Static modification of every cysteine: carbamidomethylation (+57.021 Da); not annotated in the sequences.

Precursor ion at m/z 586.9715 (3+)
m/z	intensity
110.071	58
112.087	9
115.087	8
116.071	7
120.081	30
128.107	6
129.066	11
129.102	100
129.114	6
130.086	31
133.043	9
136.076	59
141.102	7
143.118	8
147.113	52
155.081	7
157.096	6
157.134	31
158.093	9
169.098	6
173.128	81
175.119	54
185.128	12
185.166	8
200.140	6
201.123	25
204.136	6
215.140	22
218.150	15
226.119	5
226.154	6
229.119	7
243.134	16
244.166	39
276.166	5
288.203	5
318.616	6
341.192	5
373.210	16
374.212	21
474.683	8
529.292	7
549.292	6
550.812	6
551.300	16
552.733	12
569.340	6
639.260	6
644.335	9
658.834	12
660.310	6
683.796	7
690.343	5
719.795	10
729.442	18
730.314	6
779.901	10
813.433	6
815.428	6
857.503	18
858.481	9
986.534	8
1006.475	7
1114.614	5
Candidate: SILESDQEQGQQLRK 99%
Molecular formula: C72H123N23O28
Calculated monoisotopic mass: 1757.8908 Da
Explained intensity: 38%
Bonds covered: 7 of 14
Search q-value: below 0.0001
Neutral mass: 1757.893 Da
Residues whose order the peaks leave open: S1-I2, L3-E4, S5-D6, G10-R14
Peak labels: {"147.11": "y1", "729.44": "y6", "857.50": "y7", "986.53": "y8", "1114.61": "y9", "658.83": "y11^2", "779.90": "y13^2", "201.12": "b2", "129.10": "y1-H2O", "130.09": "y1-NH3", "200.14": "y3-NH3^2", "549.29": "y9-NH3^2", "173.13": "a2", "112.09": "Imm-R-NH3", "129.11": "Imm-R"}

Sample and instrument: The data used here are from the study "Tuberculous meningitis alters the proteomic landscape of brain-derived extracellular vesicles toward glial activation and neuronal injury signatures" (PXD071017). This sample is of Oryctolagus cuniculus origin. Experimental condition: material: brain-derived extracellular vesicles. Protease: trypsin. For these measurements the instrument was Orbitrap Exploris 240.